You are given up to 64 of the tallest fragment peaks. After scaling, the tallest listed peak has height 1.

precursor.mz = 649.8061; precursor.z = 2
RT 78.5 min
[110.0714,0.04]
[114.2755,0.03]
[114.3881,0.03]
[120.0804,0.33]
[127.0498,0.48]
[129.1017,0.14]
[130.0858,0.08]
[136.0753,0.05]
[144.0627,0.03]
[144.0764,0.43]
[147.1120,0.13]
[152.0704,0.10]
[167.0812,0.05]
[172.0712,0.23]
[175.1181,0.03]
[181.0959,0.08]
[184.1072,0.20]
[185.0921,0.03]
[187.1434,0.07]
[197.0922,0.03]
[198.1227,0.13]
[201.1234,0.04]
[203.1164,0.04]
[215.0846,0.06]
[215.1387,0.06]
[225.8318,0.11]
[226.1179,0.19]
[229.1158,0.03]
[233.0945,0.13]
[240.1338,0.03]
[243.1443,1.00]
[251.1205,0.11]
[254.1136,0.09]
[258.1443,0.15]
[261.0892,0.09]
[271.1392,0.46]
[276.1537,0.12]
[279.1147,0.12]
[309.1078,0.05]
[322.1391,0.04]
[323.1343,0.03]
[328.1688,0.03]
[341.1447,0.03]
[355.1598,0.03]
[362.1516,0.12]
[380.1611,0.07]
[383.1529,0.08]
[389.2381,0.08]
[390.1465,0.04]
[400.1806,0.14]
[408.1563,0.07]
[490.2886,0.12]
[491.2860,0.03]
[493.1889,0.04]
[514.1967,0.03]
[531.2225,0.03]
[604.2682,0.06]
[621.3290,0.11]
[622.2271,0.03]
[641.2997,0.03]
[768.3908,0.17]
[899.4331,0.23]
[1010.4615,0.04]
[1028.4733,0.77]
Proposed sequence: [+57.0215]-NVEMFMTIEK (medium)
Interpreted peaks:
- 120.0804: imm(F)
- 129.1017: y1-H2O
- 130.0858: y1-NH3
- 144.0764: a1
- 147.1120: y1
- 172.0712: b1
- 187.1434: int(TI-CO)
- 201.1234: int(VE-CO)
- 215.0846: int(MT-H2O)
- 215.1387: int(TI)
- 229.1158: int(VE)
- 233.0945: int(MT)
- 243.1443: a2
- 251.1205: int(MF-CO)
- 254.1136: b2-NH3
- 258.1443: y2-H2O
- 261.0892: int(EM)
- 271.1392: b2
- 276.1537: y2
- 279.1147: int(MF)
- 362.1516: int(FMT-H2O)
- 380.1611: int(FMT)
- 383.1529: b3-NH3
- 389.2381: y3
- 390.1465: int(EMF-H2O)
- 400.1806: b3
- 408.1563: int(EMF)
- 490.2886: y4
- 514.1967: b4-NH3
- 531.2225: b4
- 621.3290: y5
- 641.2997: parent-NH3++
- 768.3908: y6
- 899.4331: y7
- 1010.4615: y8-H2O
- 1028.4733: y8

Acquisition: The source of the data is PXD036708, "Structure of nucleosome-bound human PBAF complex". The sample was sourced from Homo sapiens. Sample details: strain: Expi293F; material: purified recombinant PBAF complex bound to acetylated nucleosome; treatment: DSS cross-linking with ADP-BeF3. Proteolysis was carried out with trypsin. MS instrument: Q Exactive | fragmentation: HCD.